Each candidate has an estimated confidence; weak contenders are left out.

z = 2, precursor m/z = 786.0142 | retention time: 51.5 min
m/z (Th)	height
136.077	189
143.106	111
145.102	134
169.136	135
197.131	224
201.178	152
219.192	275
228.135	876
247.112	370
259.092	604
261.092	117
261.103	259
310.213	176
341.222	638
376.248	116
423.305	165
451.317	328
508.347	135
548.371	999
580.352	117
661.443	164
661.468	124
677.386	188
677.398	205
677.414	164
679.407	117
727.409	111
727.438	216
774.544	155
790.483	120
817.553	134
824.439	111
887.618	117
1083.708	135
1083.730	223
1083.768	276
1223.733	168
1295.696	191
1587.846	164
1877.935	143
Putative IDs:
  VQLFPVILLPK(itraq8) (very strong)
PTMs: an iTRAQ 8-plex tag on K11 | Elemental formula: C71[13C]7H131N16[15N]O16 | Precursor error: -1.7 ppm | Protein: Adenosine kinase (Ahy_A02g005504, A0A445E7D6) | Organism: Arachis hypogaea
Identified fragments: b2 (228.14), internal PVI (310.21), b3 (341.22), y1 (451.32), y2 (548.37), y3 (661.44), y4 (774.54), y5 (887.62), y7 (1083.73)

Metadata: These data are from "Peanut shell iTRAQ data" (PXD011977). The sample was obtained from Arachis hypogaea. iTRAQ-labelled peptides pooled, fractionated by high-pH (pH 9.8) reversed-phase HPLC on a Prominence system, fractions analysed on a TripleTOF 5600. Conditions of this sample: run type: fraction series; material: shell; extract: high-pH reversed-phase peptide fraction; itraq channels: mixed treatment conditions. Proteins were subjected to digestion with trypsin. Spectrometer: TripleTOF 5600.